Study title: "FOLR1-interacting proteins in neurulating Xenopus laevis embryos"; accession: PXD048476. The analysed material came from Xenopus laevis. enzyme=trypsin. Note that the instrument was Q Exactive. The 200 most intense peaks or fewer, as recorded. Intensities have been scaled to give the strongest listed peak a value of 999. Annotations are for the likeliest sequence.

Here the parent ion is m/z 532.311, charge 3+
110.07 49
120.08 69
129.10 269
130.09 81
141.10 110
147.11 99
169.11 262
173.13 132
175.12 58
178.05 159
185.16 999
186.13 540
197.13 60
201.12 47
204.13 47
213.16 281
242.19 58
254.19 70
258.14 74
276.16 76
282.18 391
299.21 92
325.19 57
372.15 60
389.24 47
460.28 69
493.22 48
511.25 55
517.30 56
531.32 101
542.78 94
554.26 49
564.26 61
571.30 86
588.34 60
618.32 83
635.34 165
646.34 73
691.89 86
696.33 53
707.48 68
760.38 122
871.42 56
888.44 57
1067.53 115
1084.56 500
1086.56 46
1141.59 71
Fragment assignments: 147.11 [y1]; 276.16 [y2]; 389.24 [y3]; 460.28 [y4]; 646.34 [y6]; 760.38 [y7]; 888.44 [y8]; 1084.56 [y10]; 542.78 [y10^2]; 635.34 [y11^2]; 691.89 [y12^2]; 213.16 [b2]; 707.48 [b6]; 129.10 [y1-18]; 130.09 [y1-17]; 258.14 [y2-18]; 871.42 [y8-17]; 1067.53 [y10-17]; 185.16 [a2]; 197.13 [int(PV)]; 299.21 [int(LK[Carbamidomethyl])]; 325.19 [int(PVQ)]; 372.15 [int(NDAA)]; 554.26 [int(PVQND)]
Suggested sequence: VILK[Carbamidomethyl]PVQNDAAIEK 0.75; something unlisted 0.25